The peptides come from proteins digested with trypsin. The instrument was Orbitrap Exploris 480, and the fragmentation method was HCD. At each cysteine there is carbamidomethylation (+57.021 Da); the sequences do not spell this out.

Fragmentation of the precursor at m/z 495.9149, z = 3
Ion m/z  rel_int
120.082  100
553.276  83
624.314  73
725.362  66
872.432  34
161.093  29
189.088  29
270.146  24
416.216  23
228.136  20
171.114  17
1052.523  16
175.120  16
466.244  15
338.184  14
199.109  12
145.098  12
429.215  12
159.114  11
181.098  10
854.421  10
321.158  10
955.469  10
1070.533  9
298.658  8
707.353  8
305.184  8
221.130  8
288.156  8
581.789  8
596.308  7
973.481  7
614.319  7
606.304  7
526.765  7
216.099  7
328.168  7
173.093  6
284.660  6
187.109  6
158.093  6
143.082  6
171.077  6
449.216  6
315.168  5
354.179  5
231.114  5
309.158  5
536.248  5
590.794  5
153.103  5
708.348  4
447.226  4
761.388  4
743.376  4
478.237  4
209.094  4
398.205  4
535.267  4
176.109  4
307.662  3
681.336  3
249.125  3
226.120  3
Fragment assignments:
* 120.082 = Imm-F
* 145.098 = internal-TA-CO
* 158.093 = y1-NH3
* 159.114 = internal-SV-CO
* 161.093 = a2
* 171.077 = b2-H2O
* 171.114 = internal-PT-CO
* 173.093 = internal-TA
* 175.120 = y1
* 181.098 = internal-PT-H2O
* 187.109 = internal-SV
* 189.088 = b2
* 199.109 = internal-PT
* 216.099 = internal-SQ
* 221.130 = internal-TF-CO
* 226.120 = internal-QP
* 228.136 = internal-VQ
* 231.114 = internal-TF-H2O
* 249.125 = internal-TF
* 270.146 = b3-H2O
* 288.156 = b3
* 315.168 = internal-SVQ
* 321.158 = y2-NH3
* 338.184 = y2
* 354.179 = y6-H2O++
* 398.205 = b4-H2O
* 416.216 = b4
* 447.226 = internal-PTFT
* 449.216 = y3-NH3
* 466.244 = y3
* 478.237 = y8-H2O++
* 526.765 = y9-H2O++
* 535.267 = y4-H2O
* 536.248 = y4-NH3
* 553.276 = y4
* 590.794 = y10-H2O++
* 596.308 = b6-H2O
* 606.304 = y5-H2O
* 614.319 = b6
* 624.314 = y5
* 707.353 = y6-H2O
* 725.362 = y6
* 743.376 = b7-H2O
* 761.388 = b7
* 854.421 = y7-H2O
* 872.432 = y7
* 955.469 = y8-H2O
* 973.481 = y8
* 1052.523 = y9-H2O
* 1070.533 = y9
Peptide call: TSVQPTFTASQYR
Confidence in the match: 0.99
Modifications: none
Formula: C65H100N18O22
Mass error: -2.1 ppm
Matched intensity: 91%